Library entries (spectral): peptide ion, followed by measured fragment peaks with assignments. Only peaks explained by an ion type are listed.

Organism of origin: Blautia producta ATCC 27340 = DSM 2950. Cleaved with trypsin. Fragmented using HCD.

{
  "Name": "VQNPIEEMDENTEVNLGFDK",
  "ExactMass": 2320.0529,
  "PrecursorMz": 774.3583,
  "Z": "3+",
  "peakList": [[102.055,47,"immonium E"],[104.053,32,"immonium M"],[120.080,24,"immonium F"],[129.102,29,"y1-H2O"],[147.112,27,"y1"],[211.106,38,"b2-NH3"],[212.101,21,"internal NP"],[216.097,21,"internal NT"],[228.132,100,"b2"],[231.095,62,"internal TE"],[244.128,34,"y2-H2O"],[245.074,28,"internal DE"],[259.091,24,"internal EE"],[262.138,39,"y2"],[325.186,27,"internal NPI"],[340.185,23,"internal PIE"],[342.174,51,"b3"],[466.226,83,"y4"],[469.227,20,"internal PIEE"],[579.312,46,"y5"],[681.350,21,"b6"],[693.354,75,"y6"],[715.293,21,"internal PIEEMD"],[792.419,85,"y7"],[810.397,31,"b7"],[921.461,67,"y8"],[1022.511,46,"y9"],[1119.526,23,"y10-NH3"],[1136.557,30,"y10"]]
}
Match probability: 99%

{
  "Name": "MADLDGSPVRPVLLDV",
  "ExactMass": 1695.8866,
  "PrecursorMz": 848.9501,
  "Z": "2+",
  "peakList": [[104.052,23,"immonium M"],[175.089,23,"a2"],[187.070,15,"internal AD"],[201.122,19,"internal DL-CO"],[203.083,24,"b2"],[229.116,31,"internal DL"],[233.111,25,"y2"],[318.109,82,"b3"],[546.219,14,"b5"],[811.503,15,"y7"],[1007.618,100,"y9"],[1042.491,21,"b10"],[1094.650,17,"y10"],[1151.672,61,"y11"],[1238.619,15,"b12"],[1266.687,63,"y12"],[1351.694,30,"b13"],[1379.772,14,"y13"],[1464.777,10,"b14"],[1494.810,13,"y14"]]
}
Match probability: 99%

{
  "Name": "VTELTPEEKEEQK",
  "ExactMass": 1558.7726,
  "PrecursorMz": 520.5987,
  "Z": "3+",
  "peakList": [[102.055,12,"immonium E"],[129.102,79,"y1-H2O"],[130.086,13,"y1-NH3"],[138.091,7,"y2^2+"],[147.112,20,"y1"],[173.128,36,"a2"],[183.112,11,"b2-H2O"],[187.144,7,"internal LT-CO"],[201.122,26,"b2"],[203.101,18,"internal TE-CO"],[215.138,30,"internal LT"],[227.101,8,"internal PE"],[231.096,27,"internal TE"],[243.132,11,"internal EL"],[258.144,7,"y2-NH3"],[326.169,15,"internal TEL-H2O"],[344.180,10,"internal TEL"],[508.745,73,"y8^2+"],[533.253,10,"y4"],[559.270,32,"y9^2+"],[661.346,12,"y5"],[671.320,17,"y11-H2O^2+"],[680.330,10,"y11^2+"],[680.832,11,"y11^2+ 13C"],[730.856,16,"y12^2+"],[742.316,10,"internal PEEKEE"],[790.389,10,"y6"],[919.439,9,"y7"],[1016.484,100,"y8"],[1117.522,19,"y9"],[1230.612,10,"y10"]]
}
Match probability: 99%

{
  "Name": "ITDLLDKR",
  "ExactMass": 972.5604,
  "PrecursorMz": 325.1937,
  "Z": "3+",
  "peakList": [[175.118,25,"y1"],[187.144,6,"a2"],[189.087,14,"internal TD-CO"],[201.122,25,"internal DL-CO"],[217.080,29,"internal TD"],[229.117,10,"internal DL"],[266.165,5,"y4^2+"],[286.186,5,"y2-NH3"],[303.213,100,"y2"],[322.707,16,"y5^2+"],[330.165,13,"b3"],[380.221,12,"y6^2+"],[418.238,40,"y3"],[430.745,16,"y7^2+"],[531.325,50,"y4"],[644.407,38,"y5"],[759.436,17,"y6"]]
}
Match probability: 99%

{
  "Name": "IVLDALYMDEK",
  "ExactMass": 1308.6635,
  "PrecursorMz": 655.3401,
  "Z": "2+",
  "peakList": [[102.055,23,"immonium E"],[129.102,19,"y1-H2O"],[130.086,9,"y1-NH3"],[136.075,23,"immonium Y"],[147.112,12,"y1"],[185.164,100,"a2"],[201.122,38,"internal LD-CO"],[213.159,44,"b2"],[229.118,20,"internal LD"],[258.144,9,"y2-H2O"],[300.155,18,"internal LDA"],[391.180,12,"y3"],[522.221,21,"y4"],[685.281,24,"y5"],[798.367,10,"y6"],[869.411,31,"y7"],[984.432,33,"y8"],[1097.515,61,"y9"]]
}
Match probability: 99%